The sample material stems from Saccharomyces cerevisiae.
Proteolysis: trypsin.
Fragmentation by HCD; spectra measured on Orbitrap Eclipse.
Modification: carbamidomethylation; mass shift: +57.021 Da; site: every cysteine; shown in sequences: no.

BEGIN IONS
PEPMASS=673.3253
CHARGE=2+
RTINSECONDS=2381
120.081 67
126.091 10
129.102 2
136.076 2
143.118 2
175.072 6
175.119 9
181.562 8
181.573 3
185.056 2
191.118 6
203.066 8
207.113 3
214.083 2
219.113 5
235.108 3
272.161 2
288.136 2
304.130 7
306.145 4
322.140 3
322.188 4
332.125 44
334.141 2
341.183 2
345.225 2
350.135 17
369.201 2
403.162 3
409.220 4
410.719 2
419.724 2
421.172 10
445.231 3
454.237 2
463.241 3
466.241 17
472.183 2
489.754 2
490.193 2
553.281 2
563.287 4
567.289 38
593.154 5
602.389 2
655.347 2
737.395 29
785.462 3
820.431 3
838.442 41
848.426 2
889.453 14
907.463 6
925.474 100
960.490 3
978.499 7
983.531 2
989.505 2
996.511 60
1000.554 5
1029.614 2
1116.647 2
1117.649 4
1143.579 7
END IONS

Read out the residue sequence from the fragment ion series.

For the precursor at m/z 673.3253 in charge state 2+, the neutral mass is 1344.636 Da.

y series | from C-terminus | start H2O + H+ (19.018):
y1 175.119: +156.101 = R
y2 322.188: +147.069 = F
y3 409.220: +87.032 = S
y4 466.241: +57.021 = G
y5 567.289: +101.048 = T
y ion 737.395: +170.106 = a gap, perhaps A + V, or G + L/I
y ion 838.442: +101.047 = T
y ion 925.474: +87.032 = S
y ion 996.511: +71.037 = A
y ion 1143.579: +147.068 = F
Gap between the last y ion and the whole peptide (MH+): 202.06 = a gap, perhaps A + M, or D + S

b ions read from the N-terminal end; the starting point is a proton (1.007):
b2 203.066: +202.059 = a gap, perhaps A + M, or D + S
b3 350.135: +147.069 = F
b4 421.172: +71.037 = A

Combined: <202.059>FAST<170.106>TGSFR. These steps give only the mass of each gap.

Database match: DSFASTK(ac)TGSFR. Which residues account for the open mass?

DS accounts for the 202.059 gap (calc. 202.059).
K(ac) accounts for the 170.106 gap (calc. 170.106).
Whole peptide: calculated 1344.631 Da, measured 1344.636.

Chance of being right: 99%
Ions assigned: 120.081: Imm-F; 126.091: Imm-K(ac)-NH3; 143.118: Imm-K(ac); 175.072: a2; 175.119: y1; 185.056: b2-H2O; 191.118: int FA-CO; 203.066: b2; 207.113: int SF-CO; 219.113: int FA; 235.108: int SF; 272.161: int TK(ac); 288.136: int SFA-H2O; 306.145: int SFA; 322.140: a3; 322.188: y2; 332.125: b3-H2O; 350.135: b3; 369.201: y6++; 403.162: b4-H2O; 409.220: y3; 410.719: y7-H2O++; 419.724: y7++; 421.172: b4; 454.237: y8-H2O++; 463.241: y8++; 466.241: y4; 489.754: y9-H2O++; 490.193: b5-H2O; 563.287: y10-H2O++; 567.289: y5; 737.395: y6; 820.431: y7-H2O; 838.442: y7; 907.463: y8-H2O; 925.474: y8; 978.499: y9-H2O; 996.511: y9; 1143.579: y10